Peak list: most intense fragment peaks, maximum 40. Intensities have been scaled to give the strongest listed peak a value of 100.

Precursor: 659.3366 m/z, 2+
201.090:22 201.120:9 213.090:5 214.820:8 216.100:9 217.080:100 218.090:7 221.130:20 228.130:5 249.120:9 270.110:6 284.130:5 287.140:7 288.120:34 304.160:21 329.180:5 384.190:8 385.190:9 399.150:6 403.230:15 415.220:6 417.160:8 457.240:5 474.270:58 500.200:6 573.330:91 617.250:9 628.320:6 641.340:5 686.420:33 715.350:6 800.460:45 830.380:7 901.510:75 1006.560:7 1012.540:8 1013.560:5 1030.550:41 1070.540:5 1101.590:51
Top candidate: SEAETNIVAVER
Estimated confidence: 0.99
PTMs: none
Molecular formula: C54H92N16O22
Error: +1.1 ppm
Bonds covered: 9 of 11
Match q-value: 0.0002
Precursor neutral mass: 1316.659 Da
Specificity: one end was not made by the enzyme
Stretches of unproven order: S1-E2, E11-R12
Peak labels: 304.160 y2, 403.230 y3, 474.270 y4, 573.330 y5, 686.420 y6, 800.460 y7, 901.510 y8, 1030.550 y9, 1101.590 y10, 217.080 b2, 288.120 b3, 417.160 b4, 457.240 y4-NH3, 1012.540 y9-H2O, 270.110 b3-H2O, 399.150 b4-H2O, 500.200 b5-H2O, 329.180 internal TNI

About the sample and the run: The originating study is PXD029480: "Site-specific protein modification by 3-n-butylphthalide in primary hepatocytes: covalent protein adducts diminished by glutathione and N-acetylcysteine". The biological material was derived from Rattus norvegicus. Digestion enzyme: trypsin. Instrument = Q Exactive HF-X.